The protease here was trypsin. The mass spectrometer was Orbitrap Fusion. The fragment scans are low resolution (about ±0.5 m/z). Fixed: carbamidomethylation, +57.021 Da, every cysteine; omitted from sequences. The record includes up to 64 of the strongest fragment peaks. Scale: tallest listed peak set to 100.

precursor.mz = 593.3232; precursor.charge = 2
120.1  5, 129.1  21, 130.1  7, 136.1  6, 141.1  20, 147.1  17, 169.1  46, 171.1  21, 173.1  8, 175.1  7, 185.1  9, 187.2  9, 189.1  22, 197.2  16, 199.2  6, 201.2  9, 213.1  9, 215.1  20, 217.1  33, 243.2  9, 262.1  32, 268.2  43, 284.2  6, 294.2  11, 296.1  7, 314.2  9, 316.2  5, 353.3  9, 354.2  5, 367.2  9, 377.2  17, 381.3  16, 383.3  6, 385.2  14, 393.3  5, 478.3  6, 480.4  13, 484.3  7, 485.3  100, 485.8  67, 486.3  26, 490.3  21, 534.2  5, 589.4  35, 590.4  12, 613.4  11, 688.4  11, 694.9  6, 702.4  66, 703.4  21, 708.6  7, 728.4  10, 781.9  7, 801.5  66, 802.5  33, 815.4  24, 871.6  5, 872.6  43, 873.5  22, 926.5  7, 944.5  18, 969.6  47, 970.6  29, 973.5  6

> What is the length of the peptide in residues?
11 amino acid residues.

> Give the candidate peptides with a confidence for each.
TDPAVIVIDDK
Confidence in the match: 99%
Other candidates: none close

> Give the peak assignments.
129.1 is y(1)-H2O, 147.1 is y(1), 189.1 is a(2), 199.2 is b(2)-H2O, 217.1 is b(2), 262.1 is y(2), 296.1 is b(3)-H2O, 314.2 is b(3), 367.2 is b(4)-H2O, 377.2 is y(3), 385.2 is b(4), 484.3 is b(5), 485.3 is y(9)++, 490.3 is y(4), 589.4 is y(5), 590.4 is y(5) M+1, 702.4 is y(6), 703.4 is y(6) M+1, 801.5 is y(7), 802.5 is y(7) M+1, 872.6 is y(8), 873.5 is y(8) M+1, 969.6 is y(9), 970.6 is y(9) M+1